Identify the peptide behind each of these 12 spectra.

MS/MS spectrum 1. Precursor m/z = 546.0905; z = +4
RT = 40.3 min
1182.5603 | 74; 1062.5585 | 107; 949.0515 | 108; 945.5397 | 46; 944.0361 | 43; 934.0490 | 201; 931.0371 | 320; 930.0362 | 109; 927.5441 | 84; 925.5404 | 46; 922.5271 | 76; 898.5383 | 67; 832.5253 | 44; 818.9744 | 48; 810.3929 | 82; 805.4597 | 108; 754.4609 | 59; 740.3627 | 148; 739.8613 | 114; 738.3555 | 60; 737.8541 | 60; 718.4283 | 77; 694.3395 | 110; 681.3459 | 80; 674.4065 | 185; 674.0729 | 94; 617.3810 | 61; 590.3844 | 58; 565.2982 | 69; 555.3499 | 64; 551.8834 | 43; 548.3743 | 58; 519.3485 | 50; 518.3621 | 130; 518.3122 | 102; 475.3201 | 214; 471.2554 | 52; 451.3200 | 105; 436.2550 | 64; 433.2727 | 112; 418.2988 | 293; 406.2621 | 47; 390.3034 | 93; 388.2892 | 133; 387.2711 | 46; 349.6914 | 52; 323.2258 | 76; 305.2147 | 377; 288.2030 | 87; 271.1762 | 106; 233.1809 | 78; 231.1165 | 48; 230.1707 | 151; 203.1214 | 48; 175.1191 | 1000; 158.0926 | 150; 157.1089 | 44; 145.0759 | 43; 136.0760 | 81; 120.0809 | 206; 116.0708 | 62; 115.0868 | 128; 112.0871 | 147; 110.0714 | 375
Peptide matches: {"(+304.21)-LLRK(+304.21)QESTVMVLR": "99%"}
Intensity explained: 39%
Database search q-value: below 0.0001
Protein's organism: Homo sapiens
Order not fixed by the main ion series: L2-K4, Q5-E6
Ion assignments: 175.12 [y1], 288.20 [y2], 387.27 [y3], 518.31 [y4], 617.38 [y5], 718.43 [y6], 805.46 [y7], 1062.56 [y9], 418.30 [b1], 832.53 [b9^2], 555.35 [b9^3], 157.11 [y1-H2O], 158.09 [y1-NH3], 271.18 [y2-NH3], 551.88 [b4-NH3^2], 390.30 [a1], 112.09 [R-NH3 immonium], 305.21 [cleaved tag]

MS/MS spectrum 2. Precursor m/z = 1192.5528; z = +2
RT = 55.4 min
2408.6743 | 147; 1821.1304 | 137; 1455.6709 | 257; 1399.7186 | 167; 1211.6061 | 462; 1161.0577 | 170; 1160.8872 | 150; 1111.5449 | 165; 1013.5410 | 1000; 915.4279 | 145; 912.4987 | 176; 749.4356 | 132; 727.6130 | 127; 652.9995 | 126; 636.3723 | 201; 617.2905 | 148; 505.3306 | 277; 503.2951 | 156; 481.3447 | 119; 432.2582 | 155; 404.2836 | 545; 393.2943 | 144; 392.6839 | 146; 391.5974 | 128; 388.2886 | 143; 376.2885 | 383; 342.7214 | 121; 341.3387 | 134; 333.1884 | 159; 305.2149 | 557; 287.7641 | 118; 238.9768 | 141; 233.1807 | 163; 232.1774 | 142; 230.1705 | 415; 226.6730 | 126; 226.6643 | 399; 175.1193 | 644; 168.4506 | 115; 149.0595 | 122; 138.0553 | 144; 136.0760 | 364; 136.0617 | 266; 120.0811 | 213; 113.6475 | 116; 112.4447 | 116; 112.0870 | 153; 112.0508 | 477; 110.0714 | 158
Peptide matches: {"(+304.21)-VTMNDEDM(+15.99)DTYVFAVGTR": "95%"}
Intensity explained: 53%
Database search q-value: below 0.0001
Protein's organism: Homo sapiens
Order not fixed by the main ion series: N4-D9, V12-F13, G16-T17
Ion assignments: 175.12 [y1], 333.19 [y3], 432.26 [y4], 503.30 [y5], 749.44 [y7], 912.50 [y8], 1013.54 [y9], 404.28 [b1], 505.33 [b2], 636.37 [b3], 1111.54 [y10-NH3], 1211.61 [y11-CH4SO], 1455.67 [y13-CH4SO], 376.29 [a1], 112.09 [R-NH3 immonium], 120.08 [F immonium], 136.08 [Y immonium], 305.21 [cleaved tag]

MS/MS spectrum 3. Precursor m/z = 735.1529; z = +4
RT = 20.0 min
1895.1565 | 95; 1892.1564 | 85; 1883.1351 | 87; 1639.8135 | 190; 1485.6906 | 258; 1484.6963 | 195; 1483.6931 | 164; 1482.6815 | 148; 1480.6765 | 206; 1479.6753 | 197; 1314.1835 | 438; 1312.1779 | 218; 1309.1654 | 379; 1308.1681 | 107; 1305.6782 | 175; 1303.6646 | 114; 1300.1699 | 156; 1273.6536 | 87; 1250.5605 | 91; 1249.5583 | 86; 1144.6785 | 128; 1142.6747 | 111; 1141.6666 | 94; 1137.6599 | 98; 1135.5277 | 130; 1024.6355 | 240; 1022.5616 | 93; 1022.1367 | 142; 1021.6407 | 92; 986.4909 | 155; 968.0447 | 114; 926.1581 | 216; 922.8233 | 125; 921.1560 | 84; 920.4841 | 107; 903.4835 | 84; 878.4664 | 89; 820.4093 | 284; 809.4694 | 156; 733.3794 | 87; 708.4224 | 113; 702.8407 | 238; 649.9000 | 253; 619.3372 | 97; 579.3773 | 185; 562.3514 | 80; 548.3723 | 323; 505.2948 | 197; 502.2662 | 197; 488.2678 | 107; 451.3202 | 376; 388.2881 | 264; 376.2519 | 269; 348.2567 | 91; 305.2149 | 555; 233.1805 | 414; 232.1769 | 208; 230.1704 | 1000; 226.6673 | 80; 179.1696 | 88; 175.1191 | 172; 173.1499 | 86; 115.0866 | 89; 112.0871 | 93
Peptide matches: {"(+304.21)-AEGGGGGGRPGAPAAGDGK(+304.21)TEQK(+304.21)": "90%"}
Intensity explained: 30%
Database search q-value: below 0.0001
Protein's organism: Homo sapiens
Order not fixed by the main ion series: G7-R9, P10-D17, G18-K19
Ion assignments: 451.32 [y1], 579.38 [y2], 708.42 [y3], 809.47 [y4], 649.90 [y6^2], 968.04 [y14^2], 376.25 [b1], 505.29 [b2], 619.34 [b4], 733.38 [b6], 502.27 [b9^2], 1639.81 [b17], 820.41 [b17^2], 562.35 [y2-NH3], 986.49 [b9-NH3], 348.26 [a1], 112.09 [R-NH3 immonium], 305.21 [cleaved tag]

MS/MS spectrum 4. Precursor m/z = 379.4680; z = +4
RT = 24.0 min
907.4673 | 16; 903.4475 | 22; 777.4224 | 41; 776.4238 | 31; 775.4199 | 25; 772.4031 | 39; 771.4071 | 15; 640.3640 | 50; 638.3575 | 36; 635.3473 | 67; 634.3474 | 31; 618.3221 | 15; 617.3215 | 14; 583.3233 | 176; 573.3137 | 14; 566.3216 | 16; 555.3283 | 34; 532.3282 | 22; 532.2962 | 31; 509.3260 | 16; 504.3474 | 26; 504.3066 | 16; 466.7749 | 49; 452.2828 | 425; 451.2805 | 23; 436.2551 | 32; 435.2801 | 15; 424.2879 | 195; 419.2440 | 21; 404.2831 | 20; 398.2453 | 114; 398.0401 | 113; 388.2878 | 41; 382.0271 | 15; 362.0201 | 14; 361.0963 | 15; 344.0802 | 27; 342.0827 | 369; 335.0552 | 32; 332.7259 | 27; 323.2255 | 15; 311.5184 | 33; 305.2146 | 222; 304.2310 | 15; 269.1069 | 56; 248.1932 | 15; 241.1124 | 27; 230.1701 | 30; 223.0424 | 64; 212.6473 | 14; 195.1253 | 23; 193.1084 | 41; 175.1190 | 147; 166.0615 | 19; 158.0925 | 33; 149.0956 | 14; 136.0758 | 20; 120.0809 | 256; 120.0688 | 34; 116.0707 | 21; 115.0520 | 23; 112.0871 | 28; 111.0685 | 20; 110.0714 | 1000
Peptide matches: {"(+304.21)-FMHMGK(+304.21)R": "99%"}
Intensity explained: 64%
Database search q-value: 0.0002
Protein's organism: Homo sapiens
Order not fixed by the main ion series: G5-K6
Ion assignments: 175.12 [y1], 332.73 [y3^2], 398.25 [y4^2], 466.77 [y5^2], 311.52 [y5^3], 532.30 [y6^2], 452.28 [b1], 583.32 [b2], 158.09 [y1-NH3], 424.29 [a1], 555.33 [a2], 241.11 [int(MH-CO)], 269.11 [int(MH)], 110.07 [H immonium], 112.09 [R-NH3 immonium], 120.08 [F immonium], 305.21 [cleaved tag]

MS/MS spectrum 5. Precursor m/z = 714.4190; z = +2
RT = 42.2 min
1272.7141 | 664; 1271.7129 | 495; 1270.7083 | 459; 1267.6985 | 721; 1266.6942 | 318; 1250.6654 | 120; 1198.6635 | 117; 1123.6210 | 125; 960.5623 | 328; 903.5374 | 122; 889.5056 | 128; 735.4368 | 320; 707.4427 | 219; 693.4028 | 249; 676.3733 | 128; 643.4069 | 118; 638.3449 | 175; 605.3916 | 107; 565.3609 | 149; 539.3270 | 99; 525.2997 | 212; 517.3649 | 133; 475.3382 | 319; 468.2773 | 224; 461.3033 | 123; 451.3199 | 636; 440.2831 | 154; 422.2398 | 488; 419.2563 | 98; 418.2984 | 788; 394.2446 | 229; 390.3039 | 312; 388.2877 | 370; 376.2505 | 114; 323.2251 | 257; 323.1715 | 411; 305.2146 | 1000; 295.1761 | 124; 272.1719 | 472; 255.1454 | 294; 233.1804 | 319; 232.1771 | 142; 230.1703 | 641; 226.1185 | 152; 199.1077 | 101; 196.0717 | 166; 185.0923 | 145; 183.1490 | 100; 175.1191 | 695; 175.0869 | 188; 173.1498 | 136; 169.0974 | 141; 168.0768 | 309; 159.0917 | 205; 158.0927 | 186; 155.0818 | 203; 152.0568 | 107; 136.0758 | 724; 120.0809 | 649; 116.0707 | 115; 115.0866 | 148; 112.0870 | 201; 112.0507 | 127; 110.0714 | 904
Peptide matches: {"(+304.21)-YGPLPGPAVPR": "99%"}
Intensity explained: 36%
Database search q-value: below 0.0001
Protein's organism: Homo sapiens
Order not fixed by the main ion series: P3-L4, P5-G6, P7-V9
Ion assignments: 175.12 [y1], 272.17 [y2], 539.33 [y5], 693.40 [y7], 903.54 [y9], 960.56 [y10], 468.28 [b1], 525.30 [b2], 735.44 [b4], 889.51 [b6], 158.09 [y1-NH3], 255.15 [y2-NH3], 676.37 [y7-NH3], 440.28 [a1], 707.44 [a4], 226.12 [int(GPA)], 323.17 [int(PGPA)], 422.24 [int(PGPAV)], 112.09 [R-NH3 immonium], 136.08 [Y immonium], 305.21 [cleaved tag]

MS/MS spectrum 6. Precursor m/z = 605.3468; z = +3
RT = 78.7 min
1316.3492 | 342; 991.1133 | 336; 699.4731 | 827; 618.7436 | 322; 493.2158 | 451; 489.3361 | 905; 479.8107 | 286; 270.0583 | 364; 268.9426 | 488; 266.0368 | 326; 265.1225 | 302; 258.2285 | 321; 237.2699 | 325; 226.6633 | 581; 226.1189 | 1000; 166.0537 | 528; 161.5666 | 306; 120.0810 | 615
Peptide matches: {"(+304.21)-LAPLLLGNPQPMVM(+15.99)": "90%"}
Intensity explained: 35%
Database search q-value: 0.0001
Protein's organism: Homo sapiens
Order not fixed by the main ion series: L1-A2, P3-L4, L5-Q10, P11-M12
Ion assignments: 166.05 [y1], 265.12 [y2], 493.22 [y4], 489.34 [b2], 699.47 [b4]

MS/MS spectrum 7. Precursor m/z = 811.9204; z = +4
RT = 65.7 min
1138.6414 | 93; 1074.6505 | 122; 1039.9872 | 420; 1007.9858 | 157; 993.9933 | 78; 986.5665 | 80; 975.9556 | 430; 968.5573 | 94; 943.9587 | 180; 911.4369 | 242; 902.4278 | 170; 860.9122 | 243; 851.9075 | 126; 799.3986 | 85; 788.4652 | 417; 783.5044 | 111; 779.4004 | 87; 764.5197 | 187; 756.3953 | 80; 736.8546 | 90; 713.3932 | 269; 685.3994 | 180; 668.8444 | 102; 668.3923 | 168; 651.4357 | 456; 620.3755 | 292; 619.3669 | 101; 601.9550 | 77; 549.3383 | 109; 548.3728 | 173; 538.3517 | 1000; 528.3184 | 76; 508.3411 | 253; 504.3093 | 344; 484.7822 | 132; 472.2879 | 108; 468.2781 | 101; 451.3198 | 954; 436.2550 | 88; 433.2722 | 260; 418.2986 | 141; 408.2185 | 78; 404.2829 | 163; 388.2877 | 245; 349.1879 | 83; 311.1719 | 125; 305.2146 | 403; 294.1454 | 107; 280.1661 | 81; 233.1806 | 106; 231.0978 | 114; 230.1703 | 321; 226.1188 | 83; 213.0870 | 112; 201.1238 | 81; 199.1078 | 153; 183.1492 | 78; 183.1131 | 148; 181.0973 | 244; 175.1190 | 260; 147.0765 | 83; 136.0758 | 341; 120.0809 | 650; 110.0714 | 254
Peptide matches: {"(+304.21)-VTYM(+15.99)EEERNFTTEQVTAMLLSK(+304.21)": "99%"}
Intensity explained: 49%
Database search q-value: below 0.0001
Protein's organism: Homo sapiens
Order not fixed by the main ion series: T2-Y3, M4-N9, F10-T11, V15-M18
Ion assignments: 451.32 [y1], 538.35 [y2], 651.44 [y3], 764.52 [y4], 404.28 [b1], 668.39 [b3], 736.85 [b9^2], 860.91 [b11^2], 911.44 [b12^2], 975.96 [b13^2], 1039.99 [b14^2], 851.91 [b11-H2O^2], 902.43 [b12-H2O^2], 183.11 [int(VT-H2O)], 201.12 [int(VT)], 213.09 [int(TE-H2O)], 231.10 [int(TE)], 120.08 [F immonium], 136.08 [Y immonium], 305.21 [cleaved tag]

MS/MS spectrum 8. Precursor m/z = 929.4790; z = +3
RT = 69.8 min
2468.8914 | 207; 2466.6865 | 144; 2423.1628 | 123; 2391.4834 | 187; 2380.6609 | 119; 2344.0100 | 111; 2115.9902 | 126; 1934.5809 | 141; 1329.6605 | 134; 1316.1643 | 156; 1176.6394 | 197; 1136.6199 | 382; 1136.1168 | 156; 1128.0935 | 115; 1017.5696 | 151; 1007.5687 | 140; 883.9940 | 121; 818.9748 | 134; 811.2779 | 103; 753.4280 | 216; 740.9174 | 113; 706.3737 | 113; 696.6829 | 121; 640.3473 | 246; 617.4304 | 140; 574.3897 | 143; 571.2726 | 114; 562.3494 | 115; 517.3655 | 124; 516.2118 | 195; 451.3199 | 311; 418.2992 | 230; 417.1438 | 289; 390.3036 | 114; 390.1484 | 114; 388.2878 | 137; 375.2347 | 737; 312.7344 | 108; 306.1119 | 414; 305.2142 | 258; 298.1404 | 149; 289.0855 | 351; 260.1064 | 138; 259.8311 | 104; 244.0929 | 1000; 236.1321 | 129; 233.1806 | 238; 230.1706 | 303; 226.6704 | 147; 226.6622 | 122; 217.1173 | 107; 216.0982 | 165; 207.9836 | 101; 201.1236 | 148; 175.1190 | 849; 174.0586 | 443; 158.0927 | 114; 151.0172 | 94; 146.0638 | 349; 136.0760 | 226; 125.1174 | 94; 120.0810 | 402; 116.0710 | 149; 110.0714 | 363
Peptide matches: {"(+42.01)-MDQVMQFVEPSRQFVK(+304.21)DSIR": "90%"}
Intensity explained: 36%
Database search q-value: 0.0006
Protein's organism: Homo sapiens
Order not fixed by the main ion series: M5-E9, P10-D17, S18-I19
Ion assignments: 175.12 [y1], 375.23 [y3], 818.97 [y11^2], 1136.12 [y16^2], 174.06 [b1], 289.09 [b2], 417.14 [b3], 516.21 [b4], 158.09 [y1-NH3], 1176.64 [y17-H2O^2], 146.06 [a1], 120.08 [F immonium], 305.21 [cleaved tag], 1136.62 [y16^2 13C]

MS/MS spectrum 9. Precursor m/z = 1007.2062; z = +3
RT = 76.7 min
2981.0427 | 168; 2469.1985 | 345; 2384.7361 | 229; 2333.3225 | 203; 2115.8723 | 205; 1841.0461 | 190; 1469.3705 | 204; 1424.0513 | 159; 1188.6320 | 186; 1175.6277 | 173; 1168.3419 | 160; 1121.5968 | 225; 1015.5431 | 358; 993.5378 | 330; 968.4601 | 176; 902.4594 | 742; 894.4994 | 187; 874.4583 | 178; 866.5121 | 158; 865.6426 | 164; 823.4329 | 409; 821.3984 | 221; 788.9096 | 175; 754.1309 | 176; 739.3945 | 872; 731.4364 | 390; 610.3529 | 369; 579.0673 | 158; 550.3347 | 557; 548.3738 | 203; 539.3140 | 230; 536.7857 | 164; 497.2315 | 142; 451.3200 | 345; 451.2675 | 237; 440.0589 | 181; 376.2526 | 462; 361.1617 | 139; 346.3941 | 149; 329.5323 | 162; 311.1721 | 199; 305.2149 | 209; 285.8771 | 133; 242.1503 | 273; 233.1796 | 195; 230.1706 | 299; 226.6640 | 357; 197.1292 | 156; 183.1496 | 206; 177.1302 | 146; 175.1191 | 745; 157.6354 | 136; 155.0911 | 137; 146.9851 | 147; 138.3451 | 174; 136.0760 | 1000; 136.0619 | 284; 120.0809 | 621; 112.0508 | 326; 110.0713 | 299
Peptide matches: {"(+304.21)-AYAEYLGGSLQLQSLQGIGTDVYLR": "99%"}
Intensity explained: 42%
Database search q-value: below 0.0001
Protein's organism: Homo sapiens
Order not fixed by the main ion series: G7-L15, G17-I18, G19-D21, Y23-L24
Ion assignments: 175.12 [y1], 451.27 [y3], 550.33 [y4], 823.43 [y7], 993.54 [y9], 1121.60 [y10], 376.25 [b1], 539.31 [b2], 610.35 [b3], 739.39 [b4], 902.46 [b5], 1015.54 [b6], 874.46 [a5], 136.08 [Y immonium], 305.21 [cleaved tag]

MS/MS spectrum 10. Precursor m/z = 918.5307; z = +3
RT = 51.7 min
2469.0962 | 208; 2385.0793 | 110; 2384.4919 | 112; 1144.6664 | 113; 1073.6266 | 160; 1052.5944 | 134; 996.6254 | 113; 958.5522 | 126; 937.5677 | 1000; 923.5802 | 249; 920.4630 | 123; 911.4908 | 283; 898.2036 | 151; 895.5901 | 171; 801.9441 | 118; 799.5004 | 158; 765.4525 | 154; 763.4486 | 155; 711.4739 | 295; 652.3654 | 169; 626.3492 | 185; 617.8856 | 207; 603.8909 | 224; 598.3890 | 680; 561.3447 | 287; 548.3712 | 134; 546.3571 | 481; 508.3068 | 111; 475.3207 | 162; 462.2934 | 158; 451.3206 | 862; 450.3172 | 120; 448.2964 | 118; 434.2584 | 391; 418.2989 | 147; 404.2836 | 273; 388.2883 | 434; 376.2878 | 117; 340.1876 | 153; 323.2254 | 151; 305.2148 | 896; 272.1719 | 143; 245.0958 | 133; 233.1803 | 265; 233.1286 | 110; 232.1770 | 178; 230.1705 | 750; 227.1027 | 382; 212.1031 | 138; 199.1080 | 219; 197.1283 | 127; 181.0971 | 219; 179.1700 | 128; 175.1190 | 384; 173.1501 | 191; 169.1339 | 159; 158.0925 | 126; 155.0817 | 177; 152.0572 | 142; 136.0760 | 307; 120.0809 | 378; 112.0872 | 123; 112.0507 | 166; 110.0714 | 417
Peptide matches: {"(+304.21)-VAAPVGPVGPTPTVLPM(+15.99)GAPVPRPR": "90%"}
Intensity explained: 18%
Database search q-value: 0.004
Protein's organism: Homo sapiens
Order not fixed by the main ion series: P4-G6, P7-R23
Ion assignments: 175.12 [y1], 272.17 [y2], 404.28 [b1], 475.32 [b2], 546.36 [b3], 799.50 [b6], 158.09 [y1-NH3], 376.29 [a1], 112.09 [R-NH3 immonium], 305.21 [cleaved tag]

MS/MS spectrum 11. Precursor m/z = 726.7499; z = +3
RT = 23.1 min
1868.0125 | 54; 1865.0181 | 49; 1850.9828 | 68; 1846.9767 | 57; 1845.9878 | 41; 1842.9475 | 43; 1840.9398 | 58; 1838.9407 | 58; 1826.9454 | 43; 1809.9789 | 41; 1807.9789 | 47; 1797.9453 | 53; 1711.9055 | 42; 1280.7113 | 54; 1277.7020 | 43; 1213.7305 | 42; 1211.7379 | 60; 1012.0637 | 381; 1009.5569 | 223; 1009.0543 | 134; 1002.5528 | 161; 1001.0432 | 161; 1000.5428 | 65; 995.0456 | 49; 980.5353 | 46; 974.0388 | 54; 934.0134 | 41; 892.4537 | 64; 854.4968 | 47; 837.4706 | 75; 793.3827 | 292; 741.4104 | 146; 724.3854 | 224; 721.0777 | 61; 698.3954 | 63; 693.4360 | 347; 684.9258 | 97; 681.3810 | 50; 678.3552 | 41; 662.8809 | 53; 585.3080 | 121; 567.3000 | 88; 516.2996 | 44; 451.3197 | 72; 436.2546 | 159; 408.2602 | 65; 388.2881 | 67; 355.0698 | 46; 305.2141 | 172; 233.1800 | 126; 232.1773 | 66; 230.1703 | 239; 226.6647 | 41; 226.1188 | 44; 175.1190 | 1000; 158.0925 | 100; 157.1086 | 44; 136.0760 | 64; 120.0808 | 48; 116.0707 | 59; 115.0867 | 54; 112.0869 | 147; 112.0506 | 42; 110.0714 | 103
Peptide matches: {"(+304.21)-MQNDVK(+304.21)LPQGQRR": "99%"}
Intensity explained: 49%
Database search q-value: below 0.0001
Protein's organism: Homo sapiens
Order not fixed by the main ion series: Q2-N3, P8-Q9, G10-R12
Ion assignments: 175.12 [y1], 516.30 [y4], 741.41 [y6], 854.50 [y7], 693.44 [y9^2], 436.25 [b1], 678.36 [b3], 793.38 [b4], 892.45 [b5], 662.88 [b6^2], 157.11 [y1-H2O], 158.09 [y1-NH3], 724.39 [y6-NH3], 837.47 [y7-NH3], 684.93 [y9-NH3^2], 408.26 [a1], 721.08 [precursor-NH3^3], 226.12 [int(PQ)], 567.30 [int(PQGQR)], 112.09 [R-NH3 immonium], 305.21 [cleaved tag]

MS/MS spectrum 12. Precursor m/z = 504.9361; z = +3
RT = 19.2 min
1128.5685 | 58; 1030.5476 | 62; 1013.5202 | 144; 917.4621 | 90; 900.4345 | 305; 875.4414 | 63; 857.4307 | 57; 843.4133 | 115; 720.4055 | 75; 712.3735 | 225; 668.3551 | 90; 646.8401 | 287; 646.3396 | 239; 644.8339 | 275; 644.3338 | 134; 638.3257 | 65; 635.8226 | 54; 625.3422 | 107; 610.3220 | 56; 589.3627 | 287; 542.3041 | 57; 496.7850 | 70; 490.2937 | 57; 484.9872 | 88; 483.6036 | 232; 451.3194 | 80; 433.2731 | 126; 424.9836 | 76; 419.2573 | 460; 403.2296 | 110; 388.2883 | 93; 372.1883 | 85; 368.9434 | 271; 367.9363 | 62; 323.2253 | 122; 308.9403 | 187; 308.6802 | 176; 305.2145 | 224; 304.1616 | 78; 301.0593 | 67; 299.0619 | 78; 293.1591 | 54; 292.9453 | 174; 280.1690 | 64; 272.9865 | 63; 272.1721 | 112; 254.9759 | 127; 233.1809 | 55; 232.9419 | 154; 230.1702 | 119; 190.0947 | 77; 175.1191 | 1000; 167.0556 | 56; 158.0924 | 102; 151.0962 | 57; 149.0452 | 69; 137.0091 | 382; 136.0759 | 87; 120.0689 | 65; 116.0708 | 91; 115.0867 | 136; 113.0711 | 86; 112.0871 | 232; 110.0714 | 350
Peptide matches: {"(+304.21)-NLGMSM(+15.99)RVER": "85%", "(+304.21)-NLGM(+15.99)SMRVER": "10%"}
Intensity explained: 33%
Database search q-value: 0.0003
Protein's organism: Homo sapiens
Order not fixed by the main ion series: L2-G3, S5-M6
Ion assignments, taking the likeliest candidate: 175.12 [y1], 304.16 [y2], 403.23 [y3], 280.17 [y4^2], 419.26 [b1], 589.36 [b3], 720.41 [b4], 158.09 [y1-NH3], 542.30 [y4-NH3], 917.46 [y8-CH4SO], 1030.55 [y9-CH4SO], 483.60 [precursor-CH4SO^3], 112.09 [R-NH3 immonium], 305.21 [cleaved tag]

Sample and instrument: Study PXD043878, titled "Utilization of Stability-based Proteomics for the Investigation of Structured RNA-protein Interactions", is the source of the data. Sample organism: Homo sapiens. The proteins underwent trypsin digestion. Spectra from Orbitrap Exploris 480, fragmentation method HCD.